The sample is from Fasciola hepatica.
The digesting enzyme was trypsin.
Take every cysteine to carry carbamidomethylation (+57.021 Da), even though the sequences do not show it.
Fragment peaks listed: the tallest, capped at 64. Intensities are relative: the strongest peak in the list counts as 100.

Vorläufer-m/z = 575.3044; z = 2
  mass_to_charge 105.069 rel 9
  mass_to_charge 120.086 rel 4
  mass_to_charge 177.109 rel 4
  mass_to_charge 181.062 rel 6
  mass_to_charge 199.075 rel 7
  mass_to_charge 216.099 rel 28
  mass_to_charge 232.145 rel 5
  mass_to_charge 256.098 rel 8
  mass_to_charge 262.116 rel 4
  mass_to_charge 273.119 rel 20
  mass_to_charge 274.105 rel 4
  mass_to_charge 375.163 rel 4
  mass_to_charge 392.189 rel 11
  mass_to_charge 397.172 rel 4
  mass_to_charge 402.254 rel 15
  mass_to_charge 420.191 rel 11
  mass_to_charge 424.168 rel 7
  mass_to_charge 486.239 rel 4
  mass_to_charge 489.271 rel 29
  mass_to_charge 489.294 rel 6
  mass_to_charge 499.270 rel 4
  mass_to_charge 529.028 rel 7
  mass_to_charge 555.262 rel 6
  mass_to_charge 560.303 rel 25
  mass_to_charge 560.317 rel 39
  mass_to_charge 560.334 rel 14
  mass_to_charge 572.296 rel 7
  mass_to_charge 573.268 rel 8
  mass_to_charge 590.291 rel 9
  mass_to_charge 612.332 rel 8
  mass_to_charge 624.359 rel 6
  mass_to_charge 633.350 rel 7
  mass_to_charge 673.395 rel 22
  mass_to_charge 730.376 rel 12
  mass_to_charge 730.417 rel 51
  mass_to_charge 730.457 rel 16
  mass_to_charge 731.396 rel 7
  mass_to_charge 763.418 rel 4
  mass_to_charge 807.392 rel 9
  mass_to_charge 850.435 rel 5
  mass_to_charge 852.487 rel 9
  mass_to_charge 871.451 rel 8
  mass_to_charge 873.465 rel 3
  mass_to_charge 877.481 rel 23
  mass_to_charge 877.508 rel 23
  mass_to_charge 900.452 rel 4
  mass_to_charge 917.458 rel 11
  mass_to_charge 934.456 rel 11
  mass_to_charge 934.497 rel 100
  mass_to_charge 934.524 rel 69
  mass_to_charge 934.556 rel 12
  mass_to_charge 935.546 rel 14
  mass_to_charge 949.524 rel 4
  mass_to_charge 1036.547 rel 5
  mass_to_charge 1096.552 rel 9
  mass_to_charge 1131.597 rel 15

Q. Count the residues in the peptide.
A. Its length is 12 residues.

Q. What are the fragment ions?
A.
199.075  b2-NH3+
216.099  b2+
232.145  y2+
256.098  b3-NH3+
262.116  int. GFG
273.119  b3+
392.189  a4+
402.254  y4+
420.191  b4+
489.271  y5+
560.317  y6+
573.268  b6-NH3+
590.291  b6+
673.395  y7+
730.417  y8+
877.481  y9+
900.452  b10-H2O+
934.497  y10+

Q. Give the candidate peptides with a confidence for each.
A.
1. SQGFGLASGLGR | 0.99

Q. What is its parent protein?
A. Major facilitator superfamily (MFS) profile domain-containing protein (D915_008755, A0A4E0RH72), residues 533 to 544.

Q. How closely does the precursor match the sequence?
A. The deviation from the calculated m/z of 575.3042 is +0.4 ppm.